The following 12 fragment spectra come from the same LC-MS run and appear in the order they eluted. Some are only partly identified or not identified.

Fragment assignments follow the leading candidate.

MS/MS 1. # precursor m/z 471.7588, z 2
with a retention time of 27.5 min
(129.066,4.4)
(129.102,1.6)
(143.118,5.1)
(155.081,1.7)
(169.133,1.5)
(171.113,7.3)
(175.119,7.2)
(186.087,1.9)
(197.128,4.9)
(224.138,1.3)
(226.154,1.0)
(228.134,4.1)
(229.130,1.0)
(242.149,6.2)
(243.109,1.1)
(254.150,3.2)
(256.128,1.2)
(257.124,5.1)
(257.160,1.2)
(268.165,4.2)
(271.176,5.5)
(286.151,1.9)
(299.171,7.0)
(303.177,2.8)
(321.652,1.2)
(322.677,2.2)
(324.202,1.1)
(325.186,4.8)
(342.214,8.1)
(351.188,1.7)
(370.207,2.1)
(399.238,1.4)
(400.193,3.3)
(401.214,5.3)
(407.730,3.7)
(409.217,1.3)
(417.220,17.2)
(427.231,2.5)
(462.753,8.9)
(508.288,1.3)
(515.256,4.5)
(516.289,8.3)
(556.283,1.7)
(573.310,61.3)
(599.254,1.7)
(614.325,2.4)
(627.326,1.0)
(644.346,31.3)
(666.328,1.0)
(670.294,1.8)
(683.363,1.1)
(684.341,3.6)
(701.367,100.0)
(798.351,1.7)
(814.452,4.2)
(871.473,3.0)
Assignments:
- y1 +R, 175.12
- y2 +Q, 303.18
- y3 +N, 417.22
- y4 +V, 516.29
- y5 +G, 573.31
- y6 +A, 644.35
- y6^2, 322.68
- y7 +G, 701.37
- y7^2, 351.19
- y8 +L, 814.45
- y8^2, 407.73
- y9 +G, 871.47
- b2 +AG, 129.07
- b3 +L, 242.15
- b4 +G, 299.17
- b5 +A, 370.21
- b6 +G, 427.23
- y2-NH3, 286.15
- y3-NH3, 400.19
- y5-NH3, 556.28
- y6-NH3, 627.33
- y7-NH3, 684.34
- b3-H2O, 224.14
- b6-H2O, 409.22
- b7-H2O, 508.29
- a4, 271.18
- a5, 342.21
- p-H2O^2, 462.75
- internal-GL-CO, 143.12
- internal-GL, 171.11
- internal-GAG, 186.09
- internal-GLG, 228.13
- internal-NQ, 243.11
Likeliest peptide: AGLGAGVNQR
Conf.: secure
Modified residues: none
Calculated monoisotopic mass: 941.5043 Da
Precursor mass error: -1.3 ppm
Share of listed intensity explained: 86%
Observed mass: 941.503 Da
Order not fixed by the main ion series: none

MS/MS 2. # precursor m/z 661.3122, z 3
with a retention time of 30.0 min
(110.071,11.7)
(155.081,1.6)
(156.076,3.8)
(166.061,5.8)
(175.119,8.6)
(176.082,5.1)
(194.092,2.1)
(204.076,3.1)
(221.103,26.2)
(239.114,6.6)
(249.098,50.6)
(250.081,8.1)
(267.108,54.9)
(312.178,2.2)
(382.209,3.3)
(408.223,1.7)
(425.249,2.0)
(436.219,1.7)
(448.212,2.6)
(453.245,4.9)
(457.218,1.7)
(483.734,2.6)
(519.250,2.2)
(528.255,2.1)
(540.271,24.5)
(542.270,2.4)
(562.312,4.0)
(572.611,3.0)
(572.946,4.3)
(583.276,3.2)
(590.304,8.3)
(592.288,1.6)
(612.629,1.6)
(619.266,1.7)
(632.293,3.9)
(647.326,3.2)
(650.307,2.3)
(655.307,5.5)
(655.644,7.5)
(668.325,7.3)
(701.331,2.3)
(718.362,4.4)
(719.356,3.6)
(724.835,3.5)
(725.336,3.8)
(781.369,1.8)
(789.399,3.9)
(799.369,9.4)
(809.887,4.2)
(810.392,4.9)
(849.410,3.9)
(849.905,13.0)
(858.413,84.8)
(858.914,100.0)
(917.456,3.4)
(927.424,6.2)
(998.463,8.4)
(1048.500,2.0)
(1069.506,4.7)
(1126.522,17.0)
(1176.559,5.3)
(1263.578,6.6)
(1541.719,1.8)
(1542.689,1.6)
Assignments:
- y1 +R, 175.12
- y2 +H, 312.18
- y4 +PM, 540.27
- y5 +Q, 668.33
- y6 +M, 799.37
- y7 +Q, 927.42
- y8 +A, 998.46
- y9 +A, 1069.51
- y10 +G, 1126.52
- y11 +H, 1263.58
- y11^2, 632.29
- y13^2 +NA, 724.84
- y14^2 +L, 781.37
- y15^2 +G, 809.89
- y16^2 +P, 858.41
- y16^3, 572.61
- b2 +Q[+0.9840]H, 267.11
- b9^2, 457.22
- b11^2 +AA, 528.26
- b12^2 +Q, 592.29
- y16-NH3^2, 849.91
- b2-H2O, 249.10
- b2-NH3, 250.08
- b7-H2O, 701.33
- b9-H2O^2, 448.21
- b10-H2O^2, 483.73
- b11-H2O^2, 519.25
- b12-H2O^2, 583.28
- a2, 239.11
- p-H2O^3, 655.31
- internal-PG, 155.08
- internal-PGLN, 382.21
- internal-PGLNA, 453.25
- internal-PGLNAH, 590.30
- immonium H, 110.07
- y16^3 M+1, 572.95
- p-H2O^3 M+1, 655.64
- y13^2 M+1, 725.34
- y15^2 M+1, 810.39
- y16^2 M+1, 858.91
Likeliest peptide: Q[+0.9840]HPGLNAHGAAQMQPMHR
Conf.: secure
Modified residues: deamidation on Q1
Calculated monoisotopic mass: 1980.9159 Da
Precursor mass error: -0.6 ppm
Share of listed intensity explained: 84%
Observed mass: 1980.915 Da
Order not fixed by the main ion series: Q1-H2, N6-A7, P15-M16

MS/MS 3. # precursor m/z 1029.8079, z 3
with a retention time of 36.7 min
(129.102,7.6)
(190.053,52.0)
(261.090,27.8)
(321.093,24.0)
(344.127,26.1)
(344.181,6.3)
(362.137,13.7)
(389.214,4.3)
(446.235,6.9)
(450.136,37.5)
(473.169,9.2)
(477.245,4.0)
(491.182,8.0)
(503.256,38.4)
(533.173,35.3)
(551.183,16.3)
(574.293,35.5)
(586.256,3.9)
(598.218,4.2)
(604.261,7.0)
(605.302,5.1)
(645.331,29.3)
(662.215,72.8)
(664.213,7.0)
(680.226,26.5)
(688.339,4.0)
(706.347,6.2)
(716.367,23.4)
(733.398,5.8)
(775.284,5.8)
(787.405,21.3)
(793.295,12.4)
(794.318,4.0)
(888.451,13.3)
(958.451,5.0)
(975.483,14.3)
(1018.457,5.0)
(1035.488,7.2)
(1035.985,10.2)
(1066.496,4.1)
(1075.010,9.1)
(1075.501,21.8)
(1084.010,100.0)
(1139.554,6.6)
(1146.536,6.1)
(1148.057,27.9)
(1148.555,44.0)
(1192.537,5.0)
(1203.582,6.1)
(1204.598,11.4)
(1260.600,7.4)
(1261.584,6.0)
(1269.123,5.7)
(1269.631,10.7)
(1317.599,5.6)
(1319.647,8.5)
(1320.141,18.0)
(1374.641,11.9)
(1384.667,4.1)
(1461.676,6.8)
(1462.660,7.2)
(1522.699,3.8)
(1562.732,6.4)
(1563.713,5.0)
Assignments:
- y3 +NQK, 389.21
- y4 +G, 446.24
- y5 +G, 503.26
- y6 +A, 574.29
- y7 +A, 645.33
- y8 +A, 716.37
- y9 +A, 787.41
- y10 +T, 888.45
- y11 +S, 975.48
- y15, 1260.60
- y17 +GG, 1374.64
- y18 +S, 1461.68
- y22^2, 958.45
- y24^2 +PG, 1035.49
- y25^2 +P, 1084.01
- y26^2 +K, 1148.06
- y27^2 +L, 1204.60
- y28^2 +E, 1269.12
- y29^2 +T, 1319.65
- b1 +[+42.0106]-M[+15.9949], 190.05
- b2 +M, 321.09
- b3 +E, 450.14
- b4 +T, 551.18
- b5 +E, 680.23
- b8 +LKP, 1018.46
- y1-H2O, 129.10
- y25-H2O^2, 1075.01
- y25-NH3^2, 1075.50
- b4-H2O, 533.17
- b5-H2O, 662.22
- internal-ME, 261.09
- internal-MET-H2O, 344.13
- internal-TEL, 344.18
- internal-MET, 362.14
- internal-PPGPQ, 477.25
- internal-METE, 491.18
- internal-PPGPQQ, 605.30
- y24^2 M+1, 1035.99
- y26^2 M+1, 1148.56
- y28^2 M+1, 1269.63
- y29^2 M+1, 1320.14
Likeliest peptide: [+42.0106]-M[+15.9949]METELKPPGPQQTSGGGGGNSTAAAAGGNQK
Conf.: probable
Modified residues: acetylation on the N-terminus and oxidation on M1
Calculated monoisotopic mass: 3086.4033 Da
Precursor mass error: -0.5 ppm
Share of listed intensity explained: 86%
Observed mass: 3086.402 Da
Order not fixed by the main ion series: P9-G10, P11-T14, G18-N21, N30-K32

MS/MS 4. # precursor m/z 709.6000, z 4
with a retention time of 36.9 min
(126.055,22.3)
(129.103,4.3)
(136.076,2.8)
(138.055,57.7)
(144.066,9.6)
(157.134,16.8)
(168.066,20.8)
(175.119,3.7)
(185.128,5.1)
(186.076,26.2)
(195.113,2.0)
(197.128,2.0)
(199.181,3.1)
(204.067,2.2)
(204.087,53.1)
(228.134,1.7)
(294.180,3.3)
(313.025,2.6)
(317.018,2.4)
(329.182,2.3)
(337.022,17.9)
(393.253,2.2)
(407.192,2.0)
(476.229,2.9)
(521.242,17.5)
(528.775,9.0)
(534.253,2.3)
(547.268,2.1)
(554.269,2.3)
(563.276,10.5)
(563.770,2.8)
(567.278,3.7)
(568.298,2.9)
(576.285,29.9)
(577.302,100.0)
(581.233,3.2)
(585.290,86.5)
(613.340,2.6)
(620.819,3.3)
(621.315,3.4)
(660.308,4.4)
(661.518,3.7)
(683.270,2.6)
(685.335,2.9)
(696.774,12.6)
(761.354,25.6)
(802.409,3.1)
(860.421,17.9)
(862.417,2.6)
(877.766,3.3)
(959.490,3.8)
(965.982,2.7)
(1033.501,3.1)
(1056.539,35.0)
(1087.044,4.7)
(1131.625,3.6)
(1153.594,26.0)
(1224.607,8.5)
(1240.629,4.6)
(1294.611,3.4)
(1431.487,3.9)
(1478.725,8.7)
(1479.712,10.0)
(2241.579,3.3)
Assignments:
- y1 +R, 175.12
- y6, 660.31
- y7 +T, 761.35
- y8 +V, 860.42
- y9 +V, 959.49
- y10 +P, 1056.54
- y10^2, 528.78
- y11 +P, 1153.59
- y11^2, 577.30
- y12 +S, 1240.63
- y12^2, 620.82
- y27^3, 877.77
- y11-H2O^2, 568.30
- internal-PPV, 294.18
- internal-ALGS, 329.18
Likeliest peptide: GM[+15.9949]ALGSMGSVVKSEASSSPPVVTSSSHSR
Conf.: uncertain
Competing matches: GMALGSM[+15.9949]GSVVKSEASSSPPVVTSSSHSR (uncertain)
Observed mass: 2834.371 Da

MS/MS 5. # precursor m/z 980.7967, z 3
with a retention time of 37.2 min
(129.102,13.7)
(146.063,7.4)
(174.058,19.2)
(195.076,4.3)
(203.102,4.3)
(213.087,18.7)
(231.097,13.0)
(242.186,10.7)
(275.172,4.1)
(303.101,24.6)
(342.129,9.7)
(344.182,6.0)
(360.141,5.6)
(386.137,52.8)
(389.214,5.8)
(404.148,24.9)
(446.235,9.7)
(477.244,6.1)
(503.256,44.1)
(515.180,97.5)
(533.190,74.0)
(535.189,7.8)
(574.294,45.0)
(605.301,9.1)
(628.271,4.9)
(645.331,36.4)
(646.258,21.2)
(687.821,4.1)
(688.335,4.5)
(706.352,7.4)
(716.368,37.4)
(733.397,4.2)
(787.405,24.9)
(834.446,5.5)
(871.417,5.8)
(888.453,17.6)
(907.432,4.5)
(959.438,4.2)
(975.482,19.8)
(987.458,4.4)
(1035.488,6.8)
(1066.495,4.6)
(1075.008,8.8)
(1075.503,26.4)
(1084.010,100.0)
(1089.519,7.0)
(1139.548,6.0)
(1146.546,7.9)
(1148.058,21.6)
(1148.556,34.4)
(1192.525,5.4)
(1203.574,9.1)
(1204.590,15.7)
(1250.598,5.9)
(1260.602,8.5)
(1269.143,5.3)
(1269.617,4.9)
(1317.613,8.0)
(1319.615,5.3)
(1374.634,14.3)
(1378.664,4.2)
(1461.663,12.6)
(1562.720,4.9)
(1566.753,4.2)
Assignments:
- y2 +QK, 275.17
- y3 +N, 389.21
- y4 +G, 446.24
- y5 +G, 503.26
- y6 +A, 574.29
- y7 +A, 645.33
- y8 +A, 716.37
- y9 +A, 787.41
- y10 +T, 888.45
- y11 +S, 975.48
- y12 +N, 1089.52
- y13 +G, 1146.55
- y14 +G, 1203.57
- y15 +G, 1260.60
- y16 +G, 1317.61
- y17 +G, 1374.63
- y17^2, 687.82
- y18 +S, 1461.66
- y19 +T, 1562.72
- y24^2, 1035.49
- y25^2 +P, 1084.01
- y26^2 +K, 1148.06
- y27^2 +L, 1204.59
- b1 +[+42.0106]-M, 174.06
- b2 +E, 303.10
- b3 +T, 404.15
- b4 +E, 533.19
- b7 +LKP, 871.42
- b11, 1250.60
- b12 +Q, 1378.66
- b14 +TS, 1566.75
- y1-H2O, 129.10
- y25-H2O^2, 1075.01
- y25-NH3^2, 1075.50
- y26-NH3^2, 1139.55
- b3-H2O, 386.14
- b4-H2O, 515.18
- b5-H2O, 628.27
- a1, 146.06
- internal-ET-CO, 203.10
- internal-ET-H2O, 213.09
- internal-ET, 231.10
- internal-LK, 242.19
- internal-ETE-H2O, 342.13
- internal-TEL, 344.18
- internal-ETE, 360.14
- internal-PPGPQ, 477.24
- internal-PPGPQQ, 605.30
- y26^2 M+1, 1148.56
Likeliest peptide: [+42.0106]-METELKPPGPQQTSGGGGGNSTAAAAGGNQK
Conf.: secure
Modified residues: acetylation on the N-terminus
Calculated monoisotopic mass: 2939.3679 Da
Precursor mass error: +0.1 ppm
Share of listed intensity explained: 91%
Observed mass: 2939.368 Da
Order not fixed by the main ion series: P8-Q11, Q30-K31

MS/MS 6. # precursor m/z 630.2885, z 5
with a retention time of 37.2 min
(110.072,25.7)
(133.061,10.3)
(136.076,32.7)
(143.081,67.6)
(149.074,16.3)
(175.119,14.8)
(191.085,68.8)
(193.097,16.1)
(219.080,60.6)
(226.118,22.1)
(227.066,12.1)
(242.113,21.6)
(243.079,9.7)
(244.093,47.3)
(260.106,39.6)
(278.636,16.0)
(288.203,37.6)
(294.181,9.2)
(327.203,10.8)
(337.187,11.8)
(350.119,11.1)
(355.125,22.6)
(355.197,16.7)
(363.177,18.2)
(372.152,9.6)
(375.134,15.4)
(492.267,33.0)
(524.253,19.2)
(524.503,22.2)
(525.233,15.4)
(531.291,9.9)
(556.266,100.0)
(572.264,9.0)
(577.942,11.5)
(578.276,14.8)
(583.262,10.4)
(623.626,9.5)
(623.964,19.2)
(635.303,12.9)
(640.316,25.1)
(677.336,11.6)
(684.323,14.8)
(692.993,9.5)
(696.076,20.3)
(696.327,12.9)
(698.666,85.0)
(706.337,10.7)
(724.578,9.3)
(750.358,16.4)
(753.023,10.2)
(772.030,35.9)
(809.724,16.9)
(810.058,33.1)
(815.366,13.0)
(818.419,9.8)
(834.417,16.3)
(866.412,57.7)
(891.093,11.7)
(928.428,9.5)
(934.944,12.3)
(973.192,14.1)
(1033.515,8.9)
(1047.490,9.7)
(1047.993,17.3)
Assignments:
- y1 +R, 175.12
- y4 +PM[+15.9949]H, 556.27
- y4^2, 278.64
- y5 +Q, 684.32
- y6 +M, 815.37
- y16^2, 866.41
- y16^3, 577.94
- y17^2 +H, 934.94
- y17^3, 623.63
- y19^2 +PQ, 1047.49
- y19^3, 698.67
- y20^3 +Y, 753.02
- y21^3 +G, 772.03
- y22^3 +L, 809.72
- b2 +SM, 219.08
- b3 +M, 350.12
- y4-CH4SO, 492.27
- y16-CH4SO^2, 834.42
- a2, 191.09
- internal-AA, 143.08
- internal-PQ, 226.12
- internal-QD, 244.09
- internal-MQ, 260.11
- internal-PQH, 363.18
- internal-QDQ, 372.15
- internal-MQD, 375.13
- immonium H, 110.07
- immonium Y, 136.08
- y16^3 M+1, 578.28
- y17^3 M+1, 623.96
- y22^3 M+1, 810.06
- y19^2 M+1, 1047.99
Likeliest peptide: SMMQDQLGYPQHPGLNAHGAAQMQPM[+15.9949]HR
Conf.: probable
Modified residues: oxidation on M26
Calculated monoisotopic mass: 3146.4055 Da
Precursor mass error: +0.2 ppm
Share of listed intensity explained: 67%
Observed mass: 3146.406 Da
Order not fixed by the main ion series: S1-M2, Q4-Q6, P10-Q11, P13-Q22, P25-H27

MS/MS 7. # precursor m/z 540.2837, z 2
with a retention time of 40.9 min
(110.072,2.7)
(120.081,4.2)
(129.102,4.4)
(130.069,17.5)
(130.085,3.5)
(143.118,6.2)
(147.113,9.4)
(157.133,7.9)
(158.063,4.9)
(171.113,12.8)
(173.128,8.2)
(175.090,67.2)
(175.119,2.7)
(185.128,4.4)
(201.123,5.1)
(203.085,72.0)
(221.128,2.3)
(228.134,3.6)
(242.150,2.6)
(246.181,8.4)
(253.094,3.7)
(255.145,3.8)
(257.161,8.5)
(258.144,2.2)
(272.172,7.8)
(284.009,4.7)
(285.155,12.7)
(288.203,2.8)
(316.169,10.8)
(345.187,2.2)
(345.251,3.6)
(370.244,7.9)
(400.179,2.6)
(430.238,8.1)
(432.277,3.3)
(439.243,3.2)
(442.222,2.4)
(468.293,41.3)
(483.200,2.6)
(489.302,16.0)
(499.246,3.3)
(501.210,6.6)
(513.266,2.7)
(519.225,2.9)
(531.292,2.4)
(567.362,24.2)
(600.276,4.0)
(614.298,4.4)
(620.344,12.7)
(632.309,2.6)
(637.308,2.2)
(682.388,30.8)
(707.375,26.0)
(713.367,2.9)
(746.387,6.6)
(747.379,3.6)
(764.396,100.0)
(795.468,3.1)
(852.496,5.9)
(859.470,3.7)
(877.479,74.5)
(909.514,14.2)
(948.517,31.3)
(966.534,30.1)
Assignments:
- y1 +K, 147.11
- y2 +V, 246.18
- y3 +V, 345.25
- y4 +S, 432.28
- y5 +G, 489.30
- y6 +M, 620.34
- y7 +S, 707.38
- y8 +G, 764.40
- y9 +L, 877.48
- y9^2, 439.24
- y10 +A, 948.52
- b2 +MA, 203.09
- b3 +L, 316.17
- y1-H2O, 129.10
- y1-NH3, 130.09
- y7-H2O^2, 345.19
- y8-H2O, 746.39
- y9-H2O, 859.47
- y9-H2O^2, 430.24
- a2, 175.09
- internal-LG-CO, 143.12
- internal-AL-CO, 157.13
- internal-LG, 171.11
- internal-AL, 185.13
- internal-ALG, 242.15
- internal-LGS, 258.14
Likeliest peptide: MALGSMGSVVK
Conf.: secure
Modified residues: none
Calculated monoisotopic mass: 1078.5515 Da
Precursor mass error: +1.3 ppm
Share of listed intensity explained: 63%
Observed mass: 1078.553 Da
Order not fixed by the main ion series: none

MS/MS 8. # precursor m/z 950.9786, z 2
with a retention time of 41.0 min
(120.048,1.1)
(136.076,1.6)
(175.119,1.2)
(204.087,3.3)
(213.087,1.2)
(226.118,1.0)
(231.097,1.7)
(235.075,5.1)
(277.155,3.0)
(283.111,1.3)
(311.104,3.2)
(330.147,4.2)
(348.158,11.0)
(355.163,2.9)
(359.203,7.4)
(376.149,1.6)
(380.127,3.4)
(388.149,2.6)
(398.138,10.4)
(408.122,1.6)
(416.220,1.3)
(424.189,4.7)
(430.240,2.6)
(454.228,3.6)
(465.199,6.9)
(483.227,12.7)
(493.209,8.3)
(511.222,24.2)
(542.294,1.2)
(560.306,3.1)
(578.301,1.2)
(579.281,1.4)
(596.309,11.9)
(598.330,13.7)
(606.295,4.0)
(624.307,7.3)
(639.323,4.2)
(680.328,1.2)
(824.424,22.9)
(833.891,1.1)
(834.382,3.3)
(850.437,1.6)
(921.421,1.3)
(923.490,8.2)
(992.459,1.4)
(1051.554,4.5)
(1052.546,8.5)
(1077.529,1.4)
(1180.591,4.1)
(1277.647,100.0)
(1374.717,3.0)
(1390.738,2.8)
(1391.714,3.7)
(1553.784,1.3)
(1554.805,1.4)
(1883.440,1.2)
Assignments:
- y1 +R, 175.12
- y3 +PS, 359.20
- y4 +A, 430.24
- y6 +PA, 598.33
- y8 +PE, 824.42
- y9 +V, 923.49
- y10 +E, 1052.55
- y12 +GA, 1180.59
- y13 +P, 1277.65
- y13^2, 639.32
- y14 +L, 1390.74
- y15 +Y, 1553.78
- b3 +ISM[+15.9949], 348.16
- b4 +Y, 511.22
- b5 +L, 624.31
- b10, 1077.53
- b3-H2O, 330.15
- b4-H2O, 493.21
- b5-CH4SO, 560.31
- b5-H2O, 606.30
- a4, 483.23
- a5, 596.31
- internal-PGA, 226.12
- internal-SM[+15.9949], 235.08
- internal-YL, 277.16
- internal-M[+15.9949]Y-CO, 283.11
- internal-M[+15.9949]Y, 311.10
- internal-PGAE, 355.16
- internal-SM[+15.9949]Y-H2O, 380.13
- internal-SM[+15.9949]Y, 398.14
- internal-M[+15.9949]YL, 424.19
- internal-PGAEV, 454.23
- immonium Y, 136.08
Likeliest peptide: ISM[+15.9949]YLPGAEVPEPAAPSR
Conf.: secure
Modified residues: oxidation on M3
Calculated monoisotopic mass: 1899.9400 Da
Precursor mass error: +1.4 ppm
Share of listed intensity explained: 86%
Observed mass: 1899.943 Da
Order not fixed by the main ion series: I1-M3, G7-A8, P11-E12, P13-A14, P16-S17

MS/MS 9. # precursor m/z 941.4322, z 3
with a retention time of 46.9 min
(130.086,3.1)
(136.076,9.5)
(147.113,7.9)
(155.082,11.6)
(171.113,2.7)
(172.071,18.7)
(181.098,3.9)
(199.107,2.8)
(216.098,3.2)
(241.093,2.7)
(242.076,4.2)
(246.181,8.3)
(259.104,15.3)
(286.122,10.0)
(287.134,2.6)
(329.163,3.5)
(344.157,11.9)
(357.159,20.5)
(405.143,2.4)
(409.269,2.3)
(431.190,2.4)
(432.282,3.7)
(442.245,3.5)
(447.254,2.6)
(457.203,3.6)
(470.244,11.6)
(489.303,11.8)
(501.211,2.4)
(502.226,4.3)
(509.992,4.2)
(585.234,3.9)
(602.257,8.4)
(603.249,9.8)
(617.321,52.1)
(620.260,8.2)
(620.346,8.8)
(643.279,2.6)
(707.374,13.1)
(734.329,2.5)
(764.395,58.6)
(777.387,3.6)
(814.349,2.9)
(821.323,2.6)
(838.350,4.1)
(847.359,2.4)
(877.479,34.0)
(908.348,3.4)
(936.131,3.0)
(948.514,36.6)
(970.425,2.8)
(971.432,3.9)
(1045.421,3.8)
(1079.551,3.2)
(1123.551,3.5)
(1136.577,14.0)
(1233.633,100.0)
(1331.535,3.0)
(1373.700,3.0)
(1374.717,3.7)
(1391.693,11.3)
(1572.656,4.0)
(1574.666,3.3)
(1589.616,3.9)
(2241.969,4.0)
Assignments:
- y1 +K, 147.11
- y2 +V, 246.18
- y4 +SV, 432.28
- y5 +G, 489.30
- y6 +M, 620.35
- y7 +S, 707.37
- y8 +G, 764.40
- y9 +L, 877.48
- y10 +A, 948.51
- y11 +M, 1079.55
- y12 +G, 1136.58
- y13 +P, 1233.63
- y13^2, 617.32
- y15 +GT, 1391.69
- b2 +NG, 172.07
- b3 +S, 259.10
- b5 +PT, 457.20
- b6 +Y, 620.26
- y1-NH3, 130.09
- y15-H2O, 1373.70
- b3-H2O, 241.09
- b3-NH3, 242.08
- b6-H2O, 602.26
- b9-NH3, 908.35
- internal-PG, 155.08
- internal-LG, 171.11
- internal-PT-H2O, 181.10
- internal-PT, 199.11
- internal-SQ, 216.10
- internal-PGM, 286.12
- internal-QGT, 287.13
- internal-SQQ, 344.16
- internal-PGMA, 357.16
- internal-PGMAL, 470.24
- immonium Y, 136.08
Likeliest peptide: NGSPTYSMSYSQQGTPGMALGSMGSVVK
Conf.: secure
Modified residues: none
Calculated monoisotopic mass: 2821.2721 Da
Precursor mass error: +0.9 ppm
Share of listed intensity explained: 84%
Observed mass: 2821.275 Da
Order not fixed by the main ion series: N1-G2, P4-T5, S7-Q13, G14-T15, S25-V26

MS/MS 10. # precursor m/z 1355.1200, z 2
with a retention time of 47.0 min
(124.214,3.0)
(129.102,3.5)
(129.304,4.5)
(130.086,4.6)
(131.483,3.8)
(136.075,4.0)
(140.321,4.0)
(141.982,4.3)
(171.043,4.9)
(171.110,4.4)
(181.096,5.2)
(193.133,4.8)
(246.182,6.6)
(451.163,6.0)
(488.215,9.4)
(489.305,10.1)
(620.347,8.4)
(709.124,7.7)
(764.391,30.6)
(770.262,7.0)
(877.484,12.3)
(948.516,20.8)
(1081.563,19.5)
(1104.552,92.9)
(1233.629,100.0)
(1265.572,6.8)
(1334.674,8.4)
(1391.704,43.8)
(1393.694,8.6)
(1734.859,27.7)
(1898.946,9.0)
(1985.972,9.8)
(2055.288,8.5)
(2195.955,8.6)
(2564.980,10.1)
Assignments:
- y2 +VK, 246.18
- y5 +GSV, 489.31
- y6 +M, 620.35
- y8 +GS, 764.39
- y9 +L, 877.48
- y10 +A, 948.52
- y13 +PGM, 1233.63
- y14 +T, 1334.67
- y15 +G, 1391.70
- y18 +SQQ, 1734.86
- y1-H2O, 129.10
- y1-NH3, 130.09
- b5-H2O, 488.22
- immonium Y, 136.08
Likeliest peptide: GSPTYSMSYSQQGTPGMALGSMGSVVK isolated at M+1
Conf.: probable
Modified residues: none
Calculated monoisotopic mass: 2707.2292 Da
Share of listed intensity explained: 55%
Observed mass: 2708.225 Da (M+1 peak)
Order not fixed by the main ion series: G1-Y9, S10-Q12, P15-M17, G20-S21, G23-V25, V26-K27

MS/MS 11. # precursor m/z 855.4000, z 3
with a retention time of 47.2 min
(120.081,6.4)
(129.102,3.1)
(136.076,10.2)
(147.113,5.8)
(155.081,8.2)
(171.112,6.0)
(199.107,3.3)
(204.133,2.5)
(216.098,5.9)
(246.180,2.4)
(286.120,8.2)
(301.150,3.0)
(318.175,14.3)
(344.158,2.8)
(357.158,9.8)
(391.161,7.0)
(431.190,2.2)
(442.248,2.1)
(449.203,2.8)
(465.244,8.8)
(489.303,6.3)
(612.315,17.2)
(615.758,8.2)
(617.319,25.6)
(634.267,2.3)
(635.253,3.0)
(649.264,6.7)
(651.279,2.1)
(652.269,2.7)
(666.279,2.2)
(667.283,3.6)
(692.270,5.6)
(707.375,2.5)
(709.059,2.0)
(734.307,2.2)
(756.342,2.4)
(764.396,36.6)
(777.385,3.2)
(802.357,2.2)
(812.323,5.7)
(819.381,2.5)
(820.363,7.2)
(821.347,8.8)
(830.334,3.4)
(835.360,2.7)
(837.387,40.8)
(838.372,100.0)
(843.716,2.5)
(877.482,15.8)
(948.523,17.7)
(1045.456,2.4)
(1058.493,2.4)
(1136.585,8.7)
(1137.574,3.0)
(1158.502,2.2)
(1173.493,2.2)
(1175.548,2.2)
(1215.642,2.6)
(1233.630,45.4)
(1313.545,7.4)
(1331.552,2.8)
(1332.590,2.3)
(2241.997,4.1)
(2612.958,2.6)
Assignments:
- y1 +K, 147.11
- y2 +V, 246.18
- y5 +GSV, 489.30
- y7 +SM, 707.38
- y8 +G, 764.40
- y9 +L, 877.48
- y10 +A, 948.52
- y12 +GM, 1136.59
- y13 +P, 1233.63
- y13^2, 617.32
- y21^2, 1058.49
- b2 +PT, 199.11
- b4 +YS, 449.20
- b6 +MS, 667.28
- b7 +Y, 830.33
- b10 +SQQ, 1173.49
- b12 +GT, 1331.55
- y1-H2O, 129.10
- b3-H2O, 344.16
- b4-H2O, 431.19
- b6-H2O, 649.26
- b7-H2O, 812.32
- b12-H2O, 1313.55
- a2, 171.11
- internal-PG, 155.08
- internal-SQ, 216.10
- internal-PGM, 286.12
- internal-PGMA, 357.16
- immonium Y, 136.08
Likeliest peptide: PTYSMSYSQQGTPGMALGSMGSVVK
Conf.: secure
Modified residues: none
Calculated monoisotopic mass: 2563.1757 Da
Precursor mass error: +1.0 ppm
Share of listed intensity explained: 48%
Observed mass: 2563.178 Da
Order not fixed by the main ion series: P1-T2, Y3-S4, M5-S6, S8-Q10, G11-T12, G14-M15, S19-M20, G21-V23

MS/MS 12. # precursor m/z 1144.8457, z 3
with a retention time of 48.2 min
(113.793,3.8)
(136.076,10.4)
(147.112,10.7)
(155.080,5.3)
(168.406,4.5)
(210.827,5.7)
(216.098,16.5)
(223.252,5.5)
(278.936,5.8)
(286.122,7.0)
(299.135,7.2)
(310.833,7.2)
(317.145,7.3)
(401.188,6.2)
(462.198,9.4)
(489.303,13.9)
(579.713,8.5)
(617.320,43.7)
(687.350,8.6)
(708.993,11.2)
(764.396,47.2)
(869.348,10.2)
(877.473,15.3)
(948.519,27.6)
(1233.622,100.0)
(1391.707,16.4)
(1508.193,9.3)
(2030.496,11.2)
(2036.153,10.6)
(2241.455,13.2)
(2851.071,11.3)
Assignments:
- y1 +K, 147.11
- y5, 489.30
- y8 +GSM, 764.40
- y9 +L, 877.47
- y10 +A, 948.52
- y13 +PGM, 1233.62
- y13^2, 617.32
- y15 +GT, 1391.71
- b2 +SQ, 216.10
- b3 +T, 317.15
- b8, 869.35
- y15-H2O^2, 687.35
- b3-H2O, 299.14
- b4-H2O, 462.20
- internal-PG, 155.08
- internal-PGM, 286.12
- immonium Y, 136.08
Likeliest peptide: SQTYMNGSPTYSMSYSQQGTPGMALGSMGSVVK
Conf.: probable
Modified residues: none
Calculated monoisotopic mass: 3431.5142 Da
Precursor mass error: +0.3 ppm
Share of listed intensity explained: 76%
Observed mass: 3431.515 Da
Order not fixed by the main ion series: S1-Q2, Y4-S8, P9-Q18, G19-T20, P21-M23, G26-M28, G29-V32

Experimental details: Species: Homo sapiens. The fragmentation method was HCD.